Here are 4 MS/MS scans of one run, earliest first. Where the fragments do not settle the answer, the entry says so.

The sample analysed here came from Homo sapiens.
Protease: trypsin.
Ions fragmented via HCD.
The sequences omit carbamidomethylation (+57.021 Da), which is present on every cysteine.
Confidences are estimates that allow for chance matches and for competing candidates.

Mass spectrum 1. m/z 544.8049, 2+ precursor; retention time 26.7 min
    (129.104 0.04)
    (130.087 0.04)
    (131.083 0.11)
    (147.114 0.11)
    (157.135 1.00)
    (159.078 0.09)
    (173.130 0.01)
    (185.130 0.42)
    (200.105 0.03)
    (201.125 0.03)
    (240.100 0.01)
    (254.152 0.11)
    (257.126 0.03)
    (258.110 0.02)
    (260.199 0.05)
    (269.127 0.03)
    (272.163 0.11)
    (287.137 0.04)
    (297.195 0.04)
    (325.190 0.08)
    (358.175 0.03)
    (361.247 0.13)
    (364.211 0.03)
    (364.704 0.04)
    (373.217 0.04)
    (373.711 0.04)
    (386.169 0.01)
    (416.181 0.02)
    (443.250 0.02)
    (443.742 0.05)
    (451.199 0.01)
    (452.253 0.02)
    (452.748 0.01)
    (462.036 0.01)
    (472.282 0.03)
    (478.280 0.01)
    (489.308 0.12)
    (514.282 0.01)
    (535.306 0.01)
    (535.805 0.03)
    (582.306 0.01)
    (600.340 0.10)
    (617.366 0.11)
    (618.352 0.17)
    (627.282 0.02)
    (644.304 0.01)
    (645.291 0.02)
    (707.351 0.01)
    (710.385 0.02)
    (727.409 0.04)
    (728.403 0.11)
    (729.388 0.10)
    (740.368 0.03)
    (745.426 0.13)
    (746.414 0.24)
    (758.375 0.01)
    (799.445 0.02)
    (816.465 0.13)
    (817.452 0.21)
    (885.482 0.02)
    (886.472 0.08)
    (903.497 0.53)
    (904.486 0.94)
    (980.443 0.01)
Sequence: ALSAQQ(deam)QTLK
Estimated confidence: 0.80
Competing matches: ALSAQ(deam)QQTLK (prob. 0.15)
Peaks accounted for (first sequence):
    (129.104 0.04) (y1-H2O)
    (130.087 0.04) (y1-NH3)
    (131.083 0.11) (int(SA-CO))
    (147.114 0.11) (y1)
    (157.135 1.00) (a2)
    (159.078 0.09) (int(SA))
    (173.130 0.01) (int(LS-CO))
    (185.130 0.42) (b2)
    (200.105 0.03) (int(AQ))
    (201.125 0.03) (int(LS))
    (240.100 0.01) (unassigned)
    (254.152 0.11) (b3-H2O)
    (257.126 0.03) (unassigned)
    (258.110 0.02) (int(QQ(deam)))
    (260.199 0.05) (y2)
    (269.127 0.03) (int(SAQ-H2O))
    (272.163 0.11) (b3)
    (287.137 0.04) (int(SAQ))
    (297.195 0.04) (unassigned)
    (325.190 0.08) (b4-H2O)
    (358.175 0.03) (unassigned)
    (361.247 0.13) (y3)
    (364.211 0.03) (unassigned)
    (364.704 0.04) (y6-H2O++)
    (373.217 0.04) (unassigned)
    (373.711 0.04) (y6++)
    (386.169 0.01) (int(QQ(deam)Q))
    (416.181 0.02) (int(SAQQ(deam)))
    (443.250 0.02) (unassigned)
    (443.742 0.05) (y8-H2O++)
    (451.199 0.01) (unassigned)
    (452.253 0.02) (unassigned)
    (452.748 0.01) (y8++)
    (462.036 0.01) (unassigned)
    (472.282 0.03) (y4-NH3)
    (478.280 0.01) (unassigned)
    (489.308 0.12) (y4)
    (514.282 0.01) (unassigned)
    (535.306 0.01) (unassigned)
    (535.805 0.03) (prec-H2O++)
    (582.306 0.01) (unassigned)
    (600.340 0.10) (y5-H2O)
    (617.366 0.11) (unassigned)
    (618.352 0.17) (y5)
    (627.282 0.02) (unassigned)
    (644.304 0.01) (unassigned)
    (645.291 0.02) (unassigned)
    (707.351 0.01) (unassigned)
    (710.385 0.02) (unassigned)
    (727.409 0.04) (unassigned)
    (728.403 0.11) (y6-H2O)
    (729.388 0.10) (y6-NH3)
    (740.368 0.03) (unassigned)
    (745.426 0.13) (unassigned)
    (746.414 0.24) (y6)
    (758.375 0.01) (unassigned)
    (799.445 0.02) (y7-H2O)
    (816.465 0.13) (unassigned)
    (817.452 0.21) (y7)
    (885.482 0.02) (unassigned)
    (886.472 0.08) (y8-H2O)
    (903.497 0.53) (unassigned)
    (904.486 0.94) (y8)
    (980.443 0.01) (unassigned)

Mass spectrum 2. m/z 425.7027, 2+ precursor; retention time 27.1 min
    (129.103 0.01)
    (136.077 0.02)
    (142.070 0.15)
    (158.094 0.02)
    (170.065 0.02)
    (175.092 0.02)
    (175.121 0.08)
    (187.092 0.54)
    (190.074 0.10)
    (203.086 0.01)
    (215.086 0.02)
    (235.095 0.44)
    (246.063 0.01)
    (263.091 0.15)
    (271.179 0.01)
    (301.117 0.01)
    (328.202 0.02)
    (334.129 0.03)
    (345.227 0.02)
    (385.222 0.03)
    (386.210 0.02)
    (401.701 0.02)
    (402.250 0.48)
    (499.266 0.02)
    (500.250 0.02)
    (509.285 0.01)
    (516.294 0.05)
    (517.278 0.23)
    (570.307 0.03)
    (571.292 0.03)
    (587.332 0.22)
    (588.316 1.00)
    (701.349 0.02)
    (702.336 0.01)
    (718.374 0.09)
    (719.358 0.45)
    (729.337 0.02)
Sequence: MMAN(deam)GGIR
Estimated confidence: 0.99
Peaks accounted for:
    (129.103 0.01) (unassigned)
    (136.077 0.02) (unassigned)
    (142.070 0.15) (unassigned)
    (158.094 0.02) (y1-NH3)
    (170.065 0.02) (unassigned)
    (175.092 0.02) (int(MA-CO))
    (175.121 0.08) (y1)
    (187.092 0.54) (unassigned)
    (190.074 0.10) (unassigned)
    (203.086 0.01) (int(MA))
    (215.086 0.02) (unassigned)
    (235.095 0.44) (a2)
    (246.063 0.01) (unassigned)
    (263.091 0.15) (b2)
    (271.179 0.01) (y2-NH3)
    (301.117 0.01) (int(AN(deam)GG))
    (328.202 0.02) (y3-NH3)
    (334.129 0.03) (b3)
    (345.227 0.02) (y3)
    (385.222 0.03) (y4-NH3)
    (386.210 0.02) (unassigned)
    (401.701 0.02) (unassigned)
    (402.250 0.48) (y4)
    (499.266 0.02) (unassigned)
    (500.250 0.02) (y5-NH3)
    (509.285 0.01) (unassigned)
    (516.294 0.05) (unassigned)
    (517.278 0.23) (y5)
    (570.307 0.03) (unassigned)
    (571.292 0.03) (y6-NH3)
    (587.332 0.22) (unassigned)
    (588.316 1.00) (y6)
    (701.349 0.02) (unassigned)
    (702.336 0.01) (y7-NH3)
    (718.374 0.09) (unassigned)
    (719.358 0.45) (y7)
    (729.337 0.02) (unassigned)

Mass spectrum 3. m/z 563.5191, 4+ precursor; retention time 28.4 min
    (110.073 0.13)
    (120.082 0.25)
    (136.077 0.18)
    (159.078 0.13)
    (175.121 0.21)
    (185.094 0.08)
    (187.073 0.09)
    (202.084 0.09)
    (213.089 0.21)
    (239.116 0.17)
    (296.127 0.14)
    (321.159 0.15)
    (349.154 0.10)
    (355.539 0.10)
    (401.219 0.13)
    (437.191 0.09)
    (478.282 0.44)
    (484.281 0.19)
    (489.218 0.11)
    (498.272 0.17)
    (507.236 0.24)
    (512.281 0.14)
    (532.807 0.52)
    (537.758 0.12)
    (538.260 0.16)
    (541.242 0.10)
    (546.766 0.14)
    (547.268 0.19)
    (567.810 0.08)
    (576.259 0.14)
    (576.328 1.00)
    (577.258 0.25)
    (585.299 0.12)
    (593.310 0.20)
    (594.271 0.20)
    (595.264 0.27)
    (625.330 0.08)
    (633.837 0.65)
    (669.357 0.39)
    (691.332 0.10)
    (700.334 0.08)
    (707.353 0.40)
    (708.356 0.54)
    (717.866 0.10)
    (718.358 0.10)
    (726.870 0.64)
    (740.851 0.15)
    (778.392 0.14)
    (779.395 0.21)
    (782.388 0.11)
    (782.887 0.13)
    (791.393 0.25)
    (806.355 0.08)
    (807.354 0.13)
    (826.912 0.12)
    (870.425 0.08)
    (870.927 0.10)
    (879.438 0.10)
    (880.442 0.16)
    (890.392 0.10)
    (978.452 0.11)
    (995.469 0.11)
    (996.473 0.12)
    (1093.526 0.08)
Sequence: SGGFYSAEDADSPPERGQRPK
Estimated confidence: 0.99
Peaks accounted for:
    (110.073 0.13) (unassigned)
    (120.082 0.25) (immonium F)
    (136.077 0.18) (immonium Y)
    (159.078 0.13) (int(SA))
    (175.121 0.21) (unassigned)
    (185.094 0.08) (int(SP))
    (187.073 0.09) (int(DA))
    (202.084 0.09) (b3)
    (213.089 0.21) (unassigned)
    (239.116 0.17) (unassigned)
    (296.127 0.14) (unassigned)
    (321.159 0.15) (a4)
    (349.154 0.10) (b4)
    (355.539 0.10) (y9+++)
    (401.219 0.13) (unassigned)
    (437.191 0.09) (unassigned)
    (478.282 0.44) (unassigned)
    (484.281 0.19) (y8++)
    (489.218 0.11) (unassigned)
    (498.272 0.17) (unassigned)
    (507.236 0.24) (unassigned)
    (512.281 0.14) (unassigned)
    (532.807 0.52) (y9++)
    (537.758 0.12) (unassigned)
    (538.260 0.16) (unassigned)
    (541.242 0.10) (unassigned)
    (546.766 0.14) (unassigned)
    (547.268 0.19) (unassigned)
    (567.810 0.08) (y10-NH3++)
    (576.259 0.14) (unassigned)
    (576.328 1.00) (y10++)
    (577.258 0.25) (unassigned)
    (585.299 0.12) (unassigned)
    (593.310 0.20) (unassigned)
    (594.271 0.20) (unassigned)
    (595.264 0.27) (unassigned)
    (625.330 0.08) (y11-NH3++)
    (633.837 0.65) (y11++)
    (669.357 0.39) (y12++)
    (691.332 0.10) (unassigned)
    (700.334 0.08) (unassigned)
    (707.353 0.40) (unassigned)
    (708.356 0.54) (unassigned)
    (717.866 0.10) (y13-H2O++)
    (718.358 0.10) (y13-NH3++)
    (726.870 0.64) (y13++)
    (740.851 0.15) (unassigned)
    (778.392 0.14) (unassigned)
    (779.395 0.21) (unassigned)
    (782.388 0.11) (y14-H2O++)
    (782.887 0.13) (y14-H2O++ iso1)
    (791.393 0.25) (y14++)
    (806.355 0.08) (unassigned)
    (807.354 0.13) (unassigned)
    (826.912 0.12) (y15++)
    (870.425 0.08) (y16++)
    (870.927 0.10) (y16++ iso1)
    (879.438 0.10) (unassigned)
    (880.442 0.16) (unassigned)
    (890.392 0.10) (unassigned)
    (978.452 0.11) (unassigned)
    (995.469 0.11) (unassigned)
    (996.473 0.12) (unassigned)
    (1093.526 0.08) (unassigned)

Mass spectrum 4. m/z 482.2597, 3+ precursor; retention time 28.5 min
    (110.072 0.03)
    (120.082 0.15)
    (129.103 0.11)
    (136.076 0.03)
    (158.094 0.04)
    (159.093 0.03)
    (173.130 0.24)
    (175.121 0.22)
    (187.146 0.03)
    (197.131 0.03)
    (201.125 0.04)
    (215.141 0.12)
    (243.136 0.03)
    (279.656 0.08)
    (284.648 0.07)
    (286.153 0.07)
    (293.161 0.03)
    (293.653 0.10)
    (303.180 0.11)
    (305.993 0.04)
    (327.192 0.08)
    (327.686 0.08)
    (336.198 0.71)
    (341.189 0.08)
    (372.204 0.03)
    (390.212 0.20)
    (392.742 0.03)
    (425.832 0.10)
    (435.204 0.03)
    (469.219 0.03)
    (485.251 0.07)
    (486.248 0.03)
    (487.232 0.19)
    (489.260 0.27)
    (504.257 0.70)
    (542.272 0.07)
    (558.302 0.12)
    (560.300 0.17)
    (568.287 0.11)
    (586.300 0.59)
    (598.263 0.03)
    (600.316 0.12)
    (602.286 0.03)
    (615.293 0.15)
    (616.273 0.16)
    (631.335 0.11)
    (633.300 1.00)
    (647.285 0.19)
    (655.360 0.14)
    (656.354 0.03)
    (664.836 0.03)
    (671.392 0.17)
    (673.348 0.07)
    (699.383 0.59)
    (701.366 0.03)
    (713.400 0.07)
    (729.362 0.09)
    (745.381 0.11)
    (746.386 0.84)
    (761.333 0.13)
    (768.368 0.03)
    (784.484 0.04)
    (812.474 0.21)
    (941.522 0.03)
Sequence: QNKNTLLENSQR
Estimated confidence: 0.99
Peaks accounted for:
    (110.072 0.03) (unassigned)
    (120.082 0.15) (unassigned)
    (129.103 0.11) (unassigned)
    (136.076 0.03) (unassigned)
    (158.094 0.04) (y1-NH3)
    (159.093 0.03) (unassigned)
    (173.130 0.24) (unassigned)
    (175.121 0.22) (y1)
    (187.146 0.03) (int(TL-CO))
    (197.131 0.03) (int(TL-H2O))
    (201.125 0.04) (unassigned)
    (215.141 0.12) (int(TL))
    (243.136 0.03) (int(LE))
    (279.656 0.08) (unassigned)
    (284.648 0.07) (b5-H2O++)
    (286.153 0.07) (y2-NH3)
    (293.161 0.03) (unassigned)
    (293.653 0.10) (b5++)
    (303.180 0.11) (y2)
    (305.993 0.04) (unassigned)
    (327.192 0.08) (unassigned)
    (327.686 0.08) (unassigned)
    (336.198 0.71) (unassigned)
    (341.189 0.08) (b6-H2O++)
    (372.204 0.03) (y3-H2O)
    (390.212 0.20) (y3)
    (392.742 0.03) (unassigned)
    (425.832 0.10) (unassigned)
    (435.204 0.03) (unassigned)
    (469.219 0.03) (unassigned)
    (485.251 0.07) (b4)
    (486.248 0.03) (y4-H2O)
    (487.232 0.19) (y4-NH3)
    (489.260 0.27) (unassigned)
    (504.257 0.70) (y4)
    (542.272 0.07) (unassigned)
    (558.302 0.12) (a5)
    (560.300 0.17) (unassigned)
    (568.287 0.11) (b5-H2O)
    (586.300 0.59) (b5)
    (598.263 0.03) (unassigned)
    (600.316 0.12) (unassigned)
    (602.286 0.03) (unassigned)
    (615.293 0.15) (y5-H2O)
    (616.273 0.16) (y5-NH3)
    (631.335 0.11) (unassigned)
    (633.300 1.00) (y5)
    (647.285 0.19) (unassigned)
    (655.360 0.14) (unassigned)
    (656.354 0.03) (unassigned)
    (664.836 0.03) (unassigned)
    (671.392 0.17) (a6)
    (673.348 0.07) (unassigned)
    (699.383 0.59) (b6)
    (701.366 0.03) (unassigned)
    (713.400 0.07) (unassigned)
    (729.362 0.09) (y6-NH3)
    (745.381 0.11) (unassigned)
    (746.386 0.84) (y6)
    (761.333 0.13) (unassigned)
    (768.368 0.03) (unassigned)
    (784.484 0.04) (unassigned)
    (812.474 0.21) (b7)
    (941.522 0.03) (b8)